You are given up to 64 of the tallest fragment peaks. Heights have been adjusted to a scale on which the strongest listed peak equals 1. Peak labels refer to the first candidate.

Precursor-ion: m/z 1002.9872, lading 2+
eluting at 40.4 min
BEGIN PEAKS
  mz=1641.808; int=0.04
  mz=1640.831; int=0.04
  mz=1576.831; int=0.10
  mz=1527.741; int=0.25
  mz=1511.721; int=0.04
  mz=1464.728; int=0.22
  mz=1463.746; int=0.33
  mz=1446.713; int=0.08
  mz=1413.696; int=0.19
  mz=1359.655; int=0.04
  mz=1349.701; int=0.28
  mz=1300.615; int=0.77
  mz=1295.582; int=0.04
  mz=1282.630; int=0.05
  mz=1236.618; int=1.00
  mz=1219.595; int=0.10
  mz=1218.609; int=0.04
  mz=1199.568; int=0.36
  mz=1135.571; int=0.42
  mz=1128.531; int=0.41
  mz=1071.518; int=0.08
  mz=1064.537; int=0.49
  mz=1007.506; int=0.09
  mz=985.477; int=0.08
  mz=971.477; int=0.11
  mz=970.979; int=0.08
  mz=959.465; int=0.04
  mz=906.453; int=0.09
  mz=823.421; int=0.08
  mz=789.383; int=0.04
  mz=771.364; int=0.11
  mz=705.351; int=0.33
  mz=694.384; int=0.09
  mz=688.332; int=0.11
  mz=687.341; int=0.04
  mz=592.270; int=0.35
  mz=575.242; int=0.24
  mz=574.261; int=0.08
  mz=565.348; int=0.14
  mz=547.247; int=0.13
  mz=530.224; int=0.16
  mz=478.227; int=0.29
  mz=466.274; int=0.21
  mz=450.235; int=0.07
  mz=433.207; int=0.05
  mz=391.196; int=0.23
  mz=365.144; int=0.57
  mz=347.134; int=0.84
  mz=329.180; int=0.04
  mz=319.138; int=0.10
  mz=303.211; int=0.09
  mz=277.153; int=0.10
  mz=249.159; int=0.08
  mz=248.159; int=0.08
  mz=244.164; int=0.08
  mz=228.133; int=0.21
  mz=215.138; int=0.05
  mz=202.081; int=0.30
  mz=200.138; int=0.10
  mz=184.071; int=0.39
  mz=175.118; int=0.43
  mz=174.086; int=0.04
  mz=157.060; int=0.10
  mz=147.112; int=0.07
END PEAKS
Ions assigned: 175.118 is y(1)+, 303.211 is y(2)+, 466.274 is y(3)+, 565.348 is y(4)+, 694.384 is y(5)+, 823.421 is y(6)+, 1071.518 is y(8)+, 1128.531 is y(9)+, 1199.568 is y(10)+, 1300.615 is y(11)+, 1413.696 is y(12)+, 1527.741 is y(13)+, 1640.831 is y(14)+, 202.081 is b(2)+, 365.144 is b(3)+, 478.227 is b(4)+, 592.270 is b(5)+, 705.351 is b(6)+, 1007.506 is y(8)-CH4SO+, 1064.537 is y(9)-CH4SO+, 1135.571 is y(10)-CH4SO+, 1236.618 is y(11)-CH4SO+, 1349.701 is y(12)-CH4SO+, 1463.746 is y(13)-CH4SO+, 1576.831 is y(14)-CH4SO+, 184.071 is b(2)-H2O+, 347.134 is b(3)-H2O+, 574.261 is b(5)-H2O+, 575.242 is b(5)-NH3+, 687.341 is b(6)-H2O+, 688.332 is b(6)-NH3+, 174.086 is a(2)+, 450.235 is a(4)+, 970.979 is prec-CH4SO++, 200.138 is int LN-CO, 215.138 is int IT, 228.133 is int LN, 249.159 is int YL-CO, 277.153 is int YL, 329.180 is int NIT, 391.196 is int YLN, 971.477 is prec-CH4SO++ isotope
Peptide call: [Carbamidomethyl]-GSYLNITAGTM[Oxidation]EEVYKR
Certainty: low
Close rivals: none close
Measured neutral mass: 2003.960 Da

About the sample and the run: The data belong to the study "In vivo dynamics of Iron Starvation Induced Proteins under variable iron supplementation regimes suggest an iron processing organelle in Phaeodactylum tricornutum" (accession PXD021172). Species sampled: Phaeodactylum tricornutum. The sample: material: cells. Digestion: trypsin. Measured on Q Exactive Plus.